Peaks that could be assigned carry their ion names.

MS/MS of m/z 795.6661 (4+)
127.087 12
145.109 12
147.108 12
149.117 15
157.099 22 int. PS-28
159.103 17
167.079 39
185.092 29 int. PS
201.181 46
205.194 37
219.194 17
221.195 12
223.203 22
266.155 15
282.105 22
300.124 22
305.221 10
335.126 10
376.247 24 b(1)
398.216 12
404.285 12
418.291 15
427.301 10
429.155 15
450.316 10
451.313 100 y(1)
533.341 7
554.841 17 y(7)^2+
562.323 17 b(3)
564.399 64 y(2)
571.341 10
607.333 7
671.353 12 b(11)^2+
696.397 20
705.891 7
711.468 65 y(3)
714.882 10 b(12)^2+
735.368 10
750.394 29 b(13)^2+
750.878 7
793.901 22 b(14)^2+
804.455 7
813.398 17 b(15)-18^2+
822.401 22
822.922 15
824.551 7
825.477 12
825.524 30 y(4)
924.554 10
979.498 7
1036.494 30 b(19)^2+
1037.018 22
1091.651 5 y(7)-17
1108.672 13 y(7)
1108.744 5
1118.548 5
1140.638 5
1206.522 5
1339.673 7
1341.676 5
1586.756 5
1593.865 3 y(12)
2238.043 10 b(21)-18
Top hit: (+304.21)-AGEARPGPTAESASGPSEDPSVNFLK(+304.21)
Chance of being right: 90%
Other candidates: none
Elemental formula: C123[13C]14H219N37[15N]2O47
Source protein: Sequestosome-1 (SQSTM1, Q13501)
Residues: 213-238
Organism: Homo sapiens
Residues the ladder does not order: G2-E3, A4-E11, G15-D19, P20-V22

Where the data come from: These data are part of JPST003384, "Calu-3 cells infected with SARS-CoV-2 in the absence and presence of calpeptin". Sample source (organism): Homo sapiens. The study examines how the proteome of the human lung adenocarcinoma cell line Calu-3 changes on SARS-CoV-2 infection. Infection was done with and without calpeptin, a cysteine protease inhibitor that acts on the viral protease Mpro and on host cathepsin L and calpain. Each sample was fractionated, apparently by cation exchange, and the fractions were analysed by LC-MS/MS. Experimental condition: strain: Calu-3; material: cells. Proteolysis was carried out with trypsin. Instrument = TripleTOF 5600.